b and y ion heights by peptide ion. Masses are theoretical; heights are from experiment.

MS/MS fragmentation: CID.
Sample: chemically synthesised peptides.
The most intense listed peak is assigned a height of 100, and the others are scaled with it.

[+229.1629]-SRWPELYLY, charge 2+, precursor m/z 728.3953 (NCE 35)
295.165 4 y2
317.202 1 b1
443.243 19 b5++
458.229 1 y3
473.303 6 b2
499.785 14 b6++
581.316 100 b7++
637.858 93 b8++
659.383 4 b3
700.355 38 y5
797.408 2 y6
885.478 7 b5
983.487 2 y7
998.562 10 b6
1139.588 1 y8
1161.625 20 b7
1274.709 3 b8

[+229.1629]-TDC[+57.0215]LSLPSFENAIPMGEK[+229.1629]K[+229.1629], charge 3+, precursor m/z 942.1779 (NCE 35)
367.270 2 y2++
376.276 4 y1
446.245 6 b2
525.823 1 y5++
574.349 42 y6++
606.275 3 b3
630.891 7 y7++
666.410 3 y8++
719.360 7 b4
723.431 6 y9++
733.534 4 y2
787.952 8 y10++
806.392 13 b5
861.487 2 y11++
862.576 2 y3
905.003 3 y12++
919.476 57 b6
1010.071 2 y14++
1050.638 4 y5
1053.587 4 y15++
1103.560 4 b8
1110.129 2 y16++
1147.691 100 y6
1190.144 6 y17++
1225.129 2 b18++
1247.658 2 y18++
1250.629 2 b9
1260.775 5 y7
1331.812 1 y8
1379.671 4 b10
1445.855 1 y9
1493.714 1 b11
1564.751 4 b12
1677.836 6 b13

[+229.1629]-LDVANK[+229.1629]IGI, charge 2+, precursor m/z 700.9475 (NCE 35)
343.254 100 b1
422.776 2 y6++
458.281 36 b2
472.311 3 y7++
529.824 3 y8++
550.347 46 b6++
557.350 12 b3
606.889 39 b7++
628.387 13 b4
635.400 43 b8++
659.465 10 y4
742.430 5 b5
773.508 9 y5
844.545 17 y6
943.614 32 y7
1058.641 15 y8

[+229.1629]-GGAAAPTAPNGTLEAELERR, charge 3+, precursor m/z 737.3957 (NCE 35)
230.635 4 y3++
287.192 18 b1
331.220 26 y2
344.213 7 b2
387.217 35 y6++
415.250 16 b3
451.738 2 y7++
460.263 2 y3
486.287 35 b4
508.280 3 y8++
557.324 100 b5
558.804 19 y9++
573.347 5 y4
587.315 10 y10++
644.336 2 y11++
654.377 5 b6
692.863 39 y12++
702.389 12 y5
728.381 11 y13++
755.425 24 b7
773.426 8 y6
826.462 78 b8
827.431 69 y15++
862.950 17 y16++
898.469 11 y17++
902.469 4 y7
923.515 2 b9
933.987 8 y18++
962.498 9 y19++
1015.553 3 y8
1018.534 59 b19++
1037.558 8 b10
1094.579 2 b11
1195.627 5 b12
1308.711 3 b13
1384.718 5 y12
1437.754 11 b14
1637.833 5 b16
1879.960 1 b18

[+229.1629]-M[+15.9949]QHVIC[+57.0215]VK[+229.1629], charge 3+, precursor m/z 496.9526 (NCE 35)
318.191 5 y3++
321.665 33 b3++
371.199 36 b4++
374.733 8 y4++
376.276 17 y1
377.206 3 b1
424.267 2 y5++
427.741 23 b5++
475.344 100 y2
505.264 2 b2
507.757 8 b6++
557.291 3 b7++
635.375 41 y3
642.323 16 b3
741.392 6 b4
748.459 32 y4
847.527 2 y5

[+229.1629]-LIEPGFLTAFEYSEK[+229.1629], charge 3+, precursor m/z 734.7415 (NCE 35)
343.254 2 b1
376.276 82 y1
378.210 2 y4++
456.338 14 b2
505.318 94 y2
516.266 6 y6++
551.785 8 y7++
585.381 55 b3
592.350 100 y3
602.308 5 y8++
658.850 3 y9++
739.455 6 b5
755.414 86 y4
809.422 2 y12++
884.456 38 y5
886.524 32 b6
999.608 29 b7
1031.525 27 y6
1100.655 18 b8
1102.562 6 y7
1171.692 38 b9
1203.609 2 y8
1318.761 9 b10
1447.803 5 b11

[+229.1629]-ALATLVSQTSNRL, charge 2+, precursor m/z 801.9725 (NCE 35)
301.207 39 b1
402.246 3 y3
414.291 52 b2
485.328 55 b3
489.278 6 y4
586.376 64 b4
590.326 15 y5
699.460 100 b5
718.384 15 y6
736.425 61 b12++
805.416 3 y7
885.561 24 b7
904.485 61 y8
1013.619 12 b8
1017.569 39 y9
1114.667 9 b9
1118.616 70 y10
1189.654 70 y11
1201.699 3 b10
1302.738 45 y12
1315.742 3 b11

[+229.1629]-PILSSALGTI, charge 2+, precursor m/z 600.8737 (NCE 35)
233.150 15 y2
290.171 31 y3
403.255 23 y4
440.307 23 b2
474.292 8 y5
553.391 31 b3
561.324 15 y6
640.423 15 b4
648.356 8 y7
761.440 15 y8
798.492 46 b6
911.576 100 b7
968.598 38 b8

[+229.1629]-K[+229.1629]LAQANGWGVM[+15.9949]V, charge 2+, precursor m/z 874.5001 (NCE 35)
265.122 6 y2
542.848 9 b6++
571.358 24 b7++
587.428 12 b1
607.291 6 y5
664.312 30 y6
692.909 48 b9++
700.512 12 b2
742.443 100 b10++
771.549 12 b3
778.355 3 y7
815.961 97 b11++
899.608 12 b4
970.645 15 b5
1084.688 18 b6
1141.709 9 b7
1327.789 18 b8
1384.810 6 b9
1483.879 12 b10

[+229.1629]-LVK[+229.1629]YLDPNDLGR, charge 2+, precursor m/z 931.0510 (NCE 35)
343.254 2 b1
345.224 8 y3
460.251 1 y4
595.881 3 b6++
671.347 97 y6
758.942 3 b9++
759.927 3 y11++
786.374 2 y7
799.581 5 b3
815.484 1 b10++
843.995 2 b11++
899.458 16 y8
962.644 3 b4
1062.521 2 y9
1075.728 4 b5
1190.755 100 b6
1419.779 1 y10
1516.878 8 b9
1518.848 1 y11

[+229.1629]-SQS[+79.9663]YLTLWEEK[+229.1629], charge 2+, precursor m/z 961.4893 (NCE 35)
317.202 18 b1
376.276 38 y1
445.261 24 b2
505.318 44 y2
574.332 3 y7++
612.259 1 b3
634.361 43 y3
739.362 2 y9++
775.323 3 b4
803.392 4 y10++
820.440 100 y4
888.407 59 b5
933.524 65 y5
989.454 3 b6
1034.572 76 y6
1102.538 6 b7
1147.656 37 y7
1288.618 11 b8
1310.719 72 y8
1417.660 14 b9
1477.718 7 y9
1546.703 13 b10

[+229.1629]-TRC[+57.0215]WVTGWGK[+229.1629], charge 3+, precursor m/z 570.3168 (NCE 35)
244.163 3 b2++
310.192 4 y3++
324.178 3 b3++
331.218 1 b1
376.276 11 y1
389.226 1 y5++
417.218 4 b4++
433.297 38 y2
466.752 15 b5++
487.319 3 b2
517.276 16 b6++
531.800 2 y7++
545.787 15 b7++
611.816 2 y8++
619.377 11 y3
638.827 13 b8++
647.350 1 b3
667.337 9 b9++
676.398 26 y4
689.866 3 y9++
777.446 100 y5
833.429 1 b4
876.514 2 y6
932.497 4 b5
1062.593 2 y7
1090.567 2 b7